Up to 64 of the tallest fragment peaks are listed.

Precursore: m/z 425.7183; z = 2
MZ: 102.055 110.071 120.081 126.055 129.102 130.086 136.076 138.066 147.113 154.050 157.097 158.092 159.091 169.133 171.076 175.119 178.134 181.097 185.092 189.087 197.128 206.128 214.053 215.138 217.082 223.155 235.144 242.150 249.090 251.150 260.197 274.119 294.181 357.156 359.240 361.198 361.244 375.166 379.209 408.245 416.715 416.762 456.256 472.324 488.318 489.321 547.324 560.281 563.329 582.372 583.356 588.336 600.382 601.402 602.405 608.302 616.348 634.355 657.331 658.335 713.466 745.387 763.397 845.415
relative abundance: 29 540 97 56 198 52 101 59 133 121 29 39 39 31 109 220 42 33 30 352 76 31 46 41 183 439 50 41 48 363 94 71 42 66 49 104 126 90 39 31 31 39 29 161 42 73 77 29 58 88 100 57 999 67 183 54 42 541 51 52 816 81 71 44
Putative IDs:
#1 SESWTLK (confidence 0.99)
PTMs: none; Elemental formula: C38H59N9O13; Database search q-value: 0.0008; Source protein: E3 ubiquitin-protein ligase TRIM22 (TRIM22, Q8IYM9); Organism: Homo sapiens; Order not fixed by the main ion series: none
Assigned peaks: [(634.355, "y5"), (189.087, "a2"), (129.102, "y1-H2O"), (217.082, "b2"), (147.113, "y1"), (361.244, "y3"), (260.197, "y2"), (375.166, "int. SWT"), (745.387, "y6-H2O"), (547.324, "y4"), (763.397, "y6"), (357.156, "int. SWT-H2O"), (130.086, "y1-NH3"), (616.348, "y5-H2O"), (159.091, "imm. W"), (416.715, "precursor-H2O^2"), (102.055, "imm. E")]

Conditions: The sample was sourced from Homo sapiens. Sample conditions: strain: JVM2; material: nuclear protein extract; genotype: BioID2-SOX11 fusion; treatment: doxycycline 0.1 ug/mL and biotin 50 uM; time: 24 h; extract: streptavidin pull-down of biotinylated proteins. The peptides result from digestion with trypsin. Instrument: Orbitrap Fusion Lumos (fragmentation by HCD).